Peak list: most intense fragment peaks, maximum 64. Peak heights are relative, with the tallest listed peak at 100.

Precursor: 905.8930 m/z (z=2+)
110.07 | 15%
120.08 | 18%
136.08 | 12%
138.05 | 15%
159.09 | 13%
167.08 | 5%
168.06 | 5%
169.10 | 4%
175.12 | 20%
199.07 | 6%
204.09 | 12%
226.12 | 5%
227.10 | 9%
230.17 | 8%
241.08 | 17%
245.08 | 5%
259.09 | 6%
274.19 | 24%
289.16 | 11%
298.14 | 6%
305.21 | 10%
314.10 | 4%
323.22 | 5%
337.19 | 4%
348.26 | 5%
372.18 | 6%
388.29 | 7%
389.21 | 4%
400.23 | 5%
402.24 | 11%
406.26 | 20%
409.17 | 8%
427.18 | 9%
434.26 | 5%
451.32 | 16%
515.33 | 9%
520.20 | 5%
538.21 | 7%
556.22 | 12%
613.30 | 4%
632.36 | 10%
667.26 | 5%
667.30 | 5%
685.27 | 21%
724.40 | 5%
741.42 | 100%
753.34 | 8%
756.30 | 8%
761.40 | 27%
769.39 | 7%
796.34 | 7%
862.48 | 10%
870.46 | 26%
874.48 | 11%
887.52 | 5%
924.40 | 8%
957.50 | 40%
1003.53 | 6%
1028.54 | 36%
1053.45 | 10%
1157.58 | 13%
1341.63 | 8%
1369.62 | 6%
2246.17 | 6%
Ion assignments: y1 = 175.12, int. EP = 227.10, b2-H2O = 241.08, int. DE = 245.08, b2 = 259.09, y2 = 289.16, b3 = 372.18, y3 = 402.24, y4 = 515.33, b5-H3PO4 = 556.22, b6-H3PO4 = 685.27, y6-NH3 = 724.40, y6 = 741.42, b7-H3PO4 = 756.30, y7 = 870.46, y8 = 957.50, y9 = 1028.54, y10 = 1157.58, y12-H3PO4 = 1341.63
Best match: [Acetyl]-SELS[Phospho]DEASEPELLNR
Match confidence: secure
Elemental formula: C71H116N19O34P | Error: +2.5 ppm | Intensity explained: 48% | Bond coverage: 11 of 14 | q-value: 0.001 | Order not shown by the fragments: S1-E2, S4-D5, P10-E11

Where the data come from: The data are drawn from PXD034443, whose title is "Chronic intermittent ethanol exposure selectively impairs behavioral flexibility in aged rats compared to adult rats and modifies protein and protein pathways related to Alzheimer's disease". In terms of species, the sample is from Rattus norvegicus. Recorded for this sample: material: hippocampus; time: aged (70 weeks old at start); extract: phosphopeptide enrichment; tmt mix: ethanol gavage and water gavage rats; fraction: 11. Peptides were produced with trypsin as the protease. Recorded on Q Exactive HF.